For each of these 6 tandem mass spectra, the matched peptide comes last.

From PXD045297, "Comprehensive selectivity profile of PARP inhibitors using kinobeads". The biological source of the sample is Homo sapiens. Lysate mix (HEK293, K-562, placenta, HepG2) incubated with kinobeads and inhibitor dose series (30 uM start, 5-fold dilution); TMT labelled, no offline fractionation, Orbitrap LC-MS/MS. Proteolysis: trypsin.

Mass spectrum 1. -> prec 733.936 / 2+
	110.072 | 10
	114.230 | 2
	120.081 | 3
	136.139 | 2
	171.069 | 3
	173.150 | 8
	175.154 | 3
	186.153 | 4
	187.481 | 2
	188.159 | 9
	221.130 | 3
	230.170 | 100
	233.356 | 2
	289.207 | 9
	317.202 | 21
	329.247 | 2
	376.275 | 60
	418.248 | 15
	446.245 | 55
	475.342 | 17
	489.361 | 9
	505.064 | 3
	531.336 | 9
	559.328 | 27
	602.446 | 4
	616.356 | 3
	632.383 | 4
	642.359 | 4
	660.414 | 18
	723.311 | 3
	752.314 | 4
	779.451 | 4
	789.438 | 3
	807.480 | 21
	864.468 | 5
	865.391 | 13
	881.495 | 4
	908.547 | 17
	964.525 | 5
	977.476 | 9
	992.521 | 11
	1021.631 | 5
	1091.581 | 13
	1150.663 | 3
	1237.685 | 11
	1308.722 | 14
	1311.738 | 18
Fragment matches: [(376.275, "y_1"), (475.342, "y_2"), (660.414, "y_4"), (807.480, "y_5"), (908.547, "y_6"), (1021.631, "y_7"), (1150.663, "y_8"), (317.202, "b_1"), (446.245, "b_2"), (559.328, "b_3"), (864.468, "b_6"), (992.521, "b_7"), (1091.581, "b_8"), (642.359, "b_4-H2O"), (789.438, "b_5-H2O"), (289.207, "a_1"), (418.248, "a_2"), (531.336, "a_3"), (964.525, "a_7"), (120.081, "immonium F"), (230.170, "intact tag")]
Rank 1: [TMT6plex]-SEITFGQVK[TMT6plex]
How sure: 0.99
Calculated mass: 1465.8546 Da
Explained intensity: 73%
Observed mass: 1465.857 Da

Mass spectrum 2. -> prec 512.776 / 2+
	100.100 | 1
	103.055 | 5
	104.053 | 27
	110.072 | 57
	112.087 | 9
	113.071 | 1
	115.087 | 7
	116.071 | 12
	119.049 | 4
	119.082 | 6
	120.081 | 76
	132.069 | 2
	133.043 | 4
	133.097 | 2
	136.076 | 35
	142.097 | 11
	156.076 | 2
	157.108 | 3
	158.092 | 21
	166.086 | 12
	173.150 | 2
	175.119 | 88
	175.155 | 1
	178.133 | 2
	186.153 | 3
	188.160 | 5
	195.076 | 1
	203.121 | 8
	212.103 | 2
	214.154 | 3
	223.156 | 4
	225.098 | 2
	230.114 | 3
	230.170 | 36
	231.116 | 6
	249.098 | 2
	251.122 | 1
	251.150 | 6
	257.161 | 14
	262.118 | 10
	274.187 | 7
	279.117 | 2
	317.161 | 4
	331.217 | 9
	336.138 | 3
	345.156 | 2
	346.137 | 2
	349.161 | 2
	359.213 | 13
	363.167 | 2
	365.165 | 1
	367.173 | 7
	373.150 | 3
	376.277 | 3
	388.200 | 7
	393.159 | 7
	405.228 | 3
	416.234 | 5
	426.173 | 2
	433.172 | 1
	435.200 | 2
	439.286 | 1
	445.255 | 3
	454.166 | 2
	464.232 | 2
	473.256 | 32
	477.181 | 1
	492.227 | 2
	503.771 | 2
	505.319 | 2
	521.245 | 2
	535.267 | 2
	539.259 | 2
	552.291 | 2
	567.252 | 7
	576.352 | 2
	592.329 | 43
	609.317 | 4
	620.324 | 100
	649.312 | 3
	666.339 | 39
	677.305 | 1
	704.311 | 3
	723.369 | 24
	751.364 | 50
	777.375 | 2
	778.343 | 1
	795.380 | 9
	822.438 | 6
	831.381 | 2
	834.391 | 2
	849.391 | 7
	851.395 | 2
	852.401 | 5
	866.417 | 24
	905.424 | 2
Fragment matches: [(175.119, "y_1"), (274.187, "y_2"), (405.228, "y_3"), (552.291, "y_4"), (609.317, "y_5"), (666.339, "y_6"), (359.213, "b_1"), (416.234, "b_2"), (473.256, "b_3"), (620.324, "b_4"), (751.364, "b_5"), (157.108, "y_1-H2O"), (158.092, "y_1-NH3"), (257.161, "y_2-NH3"), (388.200, "y_3-NH3"), (535.267, "y_4-NH3"), (649.312, "y_6-NH3"), (331.217, "a_1"), (592.329, "a_4"), (723.369, "a_5"), (503.771, "prec-H2O²⁺"), (203.121, "int MV-CO"), (231.116, "int MV"), (251.122, "int FM-CO"), (262.118, "int GGF"), (279.117, "int FM"), (336.138, "int GFM"), (393.159, "int GGFM"), (104.053, "immonium M"), (112.087, "immonium R-NH3"), (120.081, "immonium F"), (230.170, "intact tag")]
Rank 1: [TMT6plex]-EGGFMVR
How sure: 0.99
Calculated mass: 1023.5374 Da
Explained intensity: 67%
Observed mass: 1023.537 Da

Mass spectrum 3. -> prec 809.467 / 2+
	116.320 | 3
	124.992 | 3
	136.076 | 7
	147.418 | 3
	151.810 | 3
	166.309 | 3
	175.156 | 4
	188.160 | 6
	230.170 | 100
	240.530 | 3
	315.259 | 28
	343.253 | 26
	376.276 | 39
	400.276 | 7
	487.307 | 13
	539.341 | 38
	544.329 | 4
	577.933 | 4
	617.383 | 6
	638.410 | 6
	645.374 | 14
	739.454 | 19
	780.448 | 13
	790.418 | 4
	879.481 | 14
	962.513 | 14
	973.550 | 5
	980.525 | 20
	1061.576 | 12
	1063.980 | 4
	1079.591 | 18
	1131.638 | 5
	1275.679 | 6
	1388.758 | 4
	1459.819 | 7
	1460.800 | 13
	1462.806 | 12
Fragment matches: [(376.276, "y_1"), (539.341, "y_2"), (638.410, "y_3"), (739.454, "y_4"), (973.550, "y_6"), (1275.679, "y_10"), (343.253, "b_1"), (400.276, "b_2"), (487.307, "b_3"), (544.329, "b_4"), (645.374, "b_5"), (879.481, "b_7"), (980.525, "b_8"), (1079.591, "b_9"), (962.513, "b_8-H2O"), (1061.576, "b_9-H2O"), (315.259, "a_1"), (617.383, "a_5"), (136.076, "immonium Y"), (230.170, "intact tag")]
Rank 1: [TMT6plex]-LGSGTYATVYK[TMT6plex]
How sure: 0.99
Calculated mass: 1616.9180 Da
Explained intensity: 81%
Observed mass: 1616.919 Da

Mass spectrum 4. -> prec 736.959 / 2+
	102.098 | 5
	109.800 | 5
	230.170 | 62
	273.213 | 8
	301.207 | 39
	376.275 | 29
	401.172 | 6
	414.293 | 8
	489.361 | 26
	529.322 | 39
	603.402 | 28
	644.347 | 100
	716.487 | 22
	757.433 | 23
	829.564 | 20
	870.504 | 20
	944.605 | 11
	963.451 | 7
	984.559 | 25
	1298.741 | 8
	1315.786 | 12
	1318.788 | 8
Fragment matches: [(376.275, "y_1"), (489.361, "y_2"), (603.402, "y_3"), (716.487, "y_4"), (829.564, "y_5"), (944.605, "y_6"), (301.207, "b_1"), (414.293, "b_2"), (529.322, "b_3"), (644.347, "b_4"), (757.433, "b_5"), (870.504, "b_6"), (984.559, "b_7"), (273.213, "a_1"), (230.170, "intact tag")]
Rank 1: [TMT6plex]-ALDDILNLK[TMT6plex]
How sure: 0.99
Calculated mass: 1471.9016 Da
Explained intensity: 90%
Observed mass: 1471.903 Da

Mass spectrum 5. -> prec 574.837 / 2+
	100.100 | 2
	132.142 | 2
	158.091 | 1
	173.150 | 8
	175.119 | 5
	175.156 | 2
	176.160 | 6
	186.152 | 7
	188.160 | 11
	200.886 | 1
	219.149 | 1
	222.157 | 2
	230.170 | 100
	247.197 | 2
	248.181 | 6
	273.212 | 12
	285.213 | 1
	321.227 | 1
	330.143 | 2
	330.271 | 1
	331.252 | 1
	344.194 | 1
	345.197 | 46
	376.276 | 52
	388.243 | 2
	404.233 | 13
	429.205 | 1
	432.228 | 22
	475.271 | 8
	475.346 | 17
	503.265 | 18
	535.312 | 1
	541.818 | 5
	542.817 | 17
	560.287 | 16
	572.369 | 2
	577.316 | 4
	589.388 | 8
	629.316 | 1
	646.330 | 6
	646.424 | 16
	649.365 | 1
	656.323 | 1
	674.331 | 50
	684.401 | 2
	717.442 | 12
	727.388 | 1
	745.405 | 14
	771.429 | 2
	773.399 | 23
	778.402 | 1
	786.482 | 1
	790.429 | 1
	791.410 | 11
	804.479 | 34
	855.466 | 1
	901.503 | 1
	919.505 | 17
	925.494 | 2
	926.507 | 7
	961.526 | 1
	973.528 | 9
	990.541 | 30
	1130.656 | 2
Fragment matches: [(376.276, "y_1"), (475.346, "y_2"), (589.388, "y_3"), (717.442, "y_5"), (804.479, "y_6"), (345.197, "b_1"), (432.228, "b_2"), (503.265, "b_3"), (560.287, "b_4"), (674.331, "b_5"), (773.399, "b_6"), (656.323, "b_5-H2O"), (404.233, "a_2"), (475.271, "a_3"), (745.405, "a_6"), (330.143, "int SAGN"), (230.170, "intact tag")]
Rank 1: [TMT6plex]-DSAGNVK[TMT6plex]
How sure: 0.99
Calculated mass: 1147.6603 Da
Explained intensity: 66%
Observed mass: 1147.659 Da

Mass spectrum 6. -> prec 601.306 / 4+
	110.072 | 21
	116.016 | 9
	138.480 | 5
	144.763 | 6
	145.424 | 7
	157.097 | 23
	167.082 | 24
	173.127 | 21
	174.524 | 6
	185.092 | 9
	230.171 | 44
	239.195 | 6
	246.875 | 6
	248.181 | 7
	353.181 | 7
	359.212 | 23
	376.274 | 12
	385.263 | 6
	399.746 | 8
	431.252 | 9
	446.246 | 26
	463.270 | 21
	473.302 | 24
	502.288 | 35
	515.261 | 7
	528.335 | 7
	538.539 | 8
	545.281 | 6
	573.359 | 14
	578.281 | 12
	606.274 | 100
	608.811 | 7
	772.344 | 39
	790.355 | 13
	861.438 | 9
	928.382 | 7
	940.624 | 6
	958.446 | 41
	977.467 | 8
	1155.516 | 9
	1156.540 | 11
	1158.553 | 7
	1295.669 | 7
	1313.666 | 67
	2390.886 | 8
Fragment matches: [(376.274, "y_1"), (399.746, "y_4²⁺"), (608.811, "y_8²⁺"), (1313.666, "y_9"), (359.212, "b_1"), (446.246, "b_2"), (606.274, "b_3"), (790.355, "b_5"), (1295.669, "y_9-H2O"), (772.344, "b_5-H2O"), (958.446, "b_7-H2O"), (578.281, "a_3"), (157.097, "int PS-CO"), (167.082, "int PS-H2O"), (185.092, "int PS"), (110.072, "immonium H"), (230.171, "intact tag")]
Rank 1: [TMT6plex]-ESC[Carbamidomethyl]PSVSIPSSDEHREK[TMT6plex]
How sure: 0.99
Calculated mass: 2401.1949 Da
Explained intensity: 63%
Observed mass: 2401.195 Da